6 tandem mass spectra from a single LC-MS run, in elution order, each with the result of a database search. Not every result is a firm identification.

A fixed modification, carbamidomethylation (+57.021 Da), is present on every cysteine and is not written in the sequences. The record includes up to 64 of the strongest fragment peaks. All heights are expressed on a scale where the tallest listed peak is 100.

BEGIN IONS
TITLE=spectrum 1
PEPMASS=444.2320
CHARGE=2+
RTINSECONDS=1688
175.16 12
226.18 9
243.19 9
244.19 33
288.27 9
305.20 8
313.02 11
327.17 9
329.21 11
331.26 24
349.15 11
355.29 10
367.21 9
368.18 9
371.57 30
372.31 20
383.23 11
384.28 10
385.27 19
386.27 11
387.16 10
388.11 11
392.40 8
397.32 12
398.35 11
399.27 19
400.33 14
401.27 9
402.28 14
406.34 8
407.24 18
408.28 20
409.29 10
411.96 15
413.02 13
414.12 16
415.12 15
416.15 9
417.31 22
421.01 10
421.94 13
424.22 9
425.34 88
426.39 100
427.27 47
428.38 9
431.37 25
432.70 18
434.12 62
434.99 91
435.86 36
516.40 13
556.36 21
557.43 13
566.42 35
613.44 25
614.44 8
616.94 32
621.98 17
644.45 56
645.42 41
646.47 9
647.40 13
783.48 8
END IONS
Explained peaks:
ion	m/z
y(1)	175.16
y(2)	288.27
y(3)	417.31
y(4)	516.40
y(5)	644.45
b(2)	244.19
b(3)	372.31
b(2)-H2O	226.18
b(3)-NH3	355.29
prec-H2O²⁺	434.99
Interpretation: NEQVEIR, 90%
PTMs: none

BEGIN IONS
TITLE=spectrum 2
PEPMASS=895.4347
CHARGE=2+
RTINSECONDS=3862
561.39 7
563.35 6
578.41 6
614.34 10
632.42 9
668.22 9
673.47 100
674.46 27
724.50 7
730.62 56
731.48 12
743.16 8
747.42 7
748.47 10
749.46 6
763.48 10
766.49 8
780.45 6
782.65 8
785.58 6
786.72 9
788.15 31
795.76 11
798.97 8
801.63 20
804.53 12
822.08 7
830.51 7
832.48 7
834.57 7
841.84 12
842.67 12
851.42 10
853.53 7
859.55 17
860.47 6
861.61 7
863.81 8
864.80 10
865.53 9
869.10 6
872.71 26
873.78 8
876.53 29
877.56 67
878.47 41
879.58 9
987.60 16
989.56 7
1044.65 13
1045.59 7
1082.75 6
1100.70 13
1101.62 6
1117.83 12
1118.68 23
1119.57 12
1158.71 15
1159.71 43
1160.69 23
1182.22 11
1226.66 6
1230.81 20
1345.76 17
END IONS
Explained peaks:
ion	m/z
y(7)	673.47
y(8)	801.63
y(9)	872.71
y(10)	987.60
y(11)	1044.65
y(12)	1158.71
y(17)²⁺	795.76
b(6)	561.39
b(7)	632.42
b(11)	989.56
b(7)-H2O	614.34
b(9)-H2O	785.58
y(7) 13C	674.46
y(9) 13C	873.78
y(11) 13C	1045.59
Interpretation: LSSSADANGN(+0.98)AQPSSLAAK, 75%; alternatively LSSSADAN(+0.98)GNAQPSSLAAK, 15%
The site of the modification is ambiguous.
Protein match: Sorbin and SH3 domain-containing protein 1 (SORBS1, Q9BX66)

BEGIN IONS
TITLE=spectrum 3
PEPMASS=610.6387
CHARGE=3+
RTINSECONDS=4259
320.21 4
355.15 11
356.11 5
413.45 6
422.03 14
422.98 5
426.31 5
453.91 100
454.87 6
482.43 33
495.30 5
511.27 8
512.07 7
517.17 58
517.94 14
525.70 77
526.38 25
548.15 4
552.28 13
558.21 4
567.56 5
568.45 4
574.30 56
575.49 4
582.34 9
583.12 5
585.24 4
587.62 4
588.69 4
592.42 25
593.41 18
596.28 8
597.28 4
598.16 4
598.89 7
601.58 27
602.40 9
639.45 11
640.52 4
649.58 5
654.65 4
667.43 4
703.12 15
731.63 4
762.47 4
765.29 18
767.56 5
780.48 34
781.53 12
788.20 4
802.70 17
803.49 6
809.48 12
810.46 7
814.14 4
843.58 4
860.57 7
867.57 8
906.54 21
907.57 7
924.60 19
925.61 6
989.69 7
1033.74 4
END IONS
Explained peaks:
ion	m/z
y(7)	639.45
y(9)	809.48
y(10)	906.54
y(10)²⁺	453.91
y(11)²⁺	482.43
y(12)²⁺	525.70
y(16)²⁺	703.12
y(17)²⁺	731.63
b(5)	426.31
b(8)	667.43
b(9)	780.48
b(10)	867.57
b(11)	924.60
b(7)-H2O	592.42
b(9)-H2O	762.47
y(13)²⁺ or a(7)	582.34
y(7) 13C	640.52
b(9) 13C	781.53
y(9) 13C	810.46
y(10) 13C	907.57
b(11) 13C	925.61
Interpretation: TGPP(+15.99)GPSGISGPP(+15.99)GPP(+15.99)GPAGK, 45%; alternatively TGPP(+15.99)GPSGISGPP(+15.99)GP(+15.99)PGPAGK, 25%
The site of the modification is ambiguous.

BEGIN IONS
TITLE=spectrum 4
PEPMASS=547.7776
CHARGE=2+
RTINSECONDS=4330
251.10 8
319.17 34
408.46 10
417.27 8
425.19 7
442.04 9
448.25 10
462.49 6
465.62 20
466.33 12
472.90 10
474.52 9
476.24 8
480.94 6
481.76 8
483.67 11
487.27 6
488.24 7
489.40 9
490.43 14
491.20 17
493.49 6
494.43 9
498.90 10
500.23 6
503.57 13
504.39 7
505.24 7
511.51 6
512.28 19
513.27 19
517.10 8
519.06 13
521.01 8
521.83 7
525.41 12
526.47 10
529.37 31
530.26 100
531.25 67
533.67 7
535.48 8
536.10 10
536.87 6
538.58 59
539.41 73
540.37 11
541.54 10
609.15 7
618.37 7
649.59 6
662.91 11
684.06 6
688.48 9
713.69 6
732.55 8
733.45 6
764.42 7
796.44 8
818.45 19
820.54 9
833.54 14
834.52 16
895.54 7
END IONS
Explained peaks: nothing assigned
Interpretation: no reliable match

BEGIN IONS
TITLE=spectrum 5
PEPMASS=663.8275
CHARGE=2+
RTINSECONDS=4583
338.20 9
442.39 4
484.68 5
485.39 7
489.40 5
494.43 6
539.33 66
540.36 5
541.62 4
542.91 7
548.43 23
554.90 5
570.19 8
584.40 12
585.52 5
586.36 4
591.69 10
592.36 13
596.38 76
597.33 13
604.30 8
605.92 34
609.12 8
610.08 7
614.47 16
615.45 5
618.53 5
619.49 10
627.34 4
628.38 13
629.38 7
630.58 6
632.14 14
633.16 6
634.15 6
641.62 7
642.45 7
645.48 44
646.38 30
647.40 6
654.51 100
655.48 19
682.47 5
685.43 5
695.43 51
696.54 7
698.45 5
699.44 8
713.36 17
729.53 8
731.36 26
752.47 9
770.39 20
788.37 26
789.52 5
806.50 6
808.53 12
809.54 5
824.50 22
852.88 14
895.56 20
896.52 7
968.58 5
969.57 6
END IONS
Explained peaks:
ion	m/z
y(4)	442.39
y(5)	539.33
y(6)	596.38
y(7)	695.43
y(8)	808.53
y(9)	895.56
b(8)	731.36
b(9)	788.37
b(8)-H2O	713.36
b(9)-H2O	770.39
a(7)	604.30
prec-H2O²⁺	654.51
y(5) 13C	540.36
y(6) 13C	597.33
y(7) 13C	696.54
b(9) 13C	789.52
y(8) 13C	809.54
y(9) 13C	896.52
Interpretation: GMDGASIVGPP(+15.99)GPR, 70%

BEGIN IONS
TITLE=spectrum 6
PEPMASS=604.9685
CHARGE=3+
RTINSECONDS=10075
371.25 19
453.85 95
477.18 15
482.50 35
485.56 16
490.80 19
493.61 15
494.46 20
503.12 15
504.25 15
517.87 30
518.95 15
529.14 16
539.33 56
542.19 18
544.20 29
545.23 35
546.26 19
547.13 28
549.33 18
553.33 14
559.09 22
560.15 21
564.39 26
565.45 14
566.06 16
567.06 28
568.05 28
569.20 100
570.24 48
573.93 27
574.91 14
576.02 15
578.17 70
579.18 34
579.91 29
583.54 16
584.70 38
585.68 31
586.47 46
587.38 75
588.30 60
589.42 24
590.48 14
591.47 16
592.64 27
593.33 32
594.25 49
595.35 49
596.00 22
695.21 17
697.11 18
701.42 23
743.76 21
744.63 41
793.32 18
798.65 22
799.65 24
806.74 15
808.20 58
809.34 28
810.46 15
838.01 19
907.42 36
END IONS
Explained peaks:
ion	m/z
y(6)	542.19
y(10)²⁺	453.85
y(11)²⁺	482.50
y(12)²⁺	517.87
b(11)	907.42
Interpretation: VGPP(+15.99)GPSGNAGPP(+15.99)GPP(+15.99)GPAGK, 25%

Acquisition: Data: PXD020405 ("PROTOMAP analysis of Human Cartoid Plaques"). Species of origin: Homo sapiens. Sample conditions: material: carotid atherosclerotic plaque tissue; clinical group: carotid atherosclerosis; method: SDS-PAGE in-gel tryptic digest, label-free LC-MS/MS; fraction: gel band 4. The protease used was trypsin. MS/MS fragmentation: CID. MS2 resolution: low (0.5 m/z tolerance).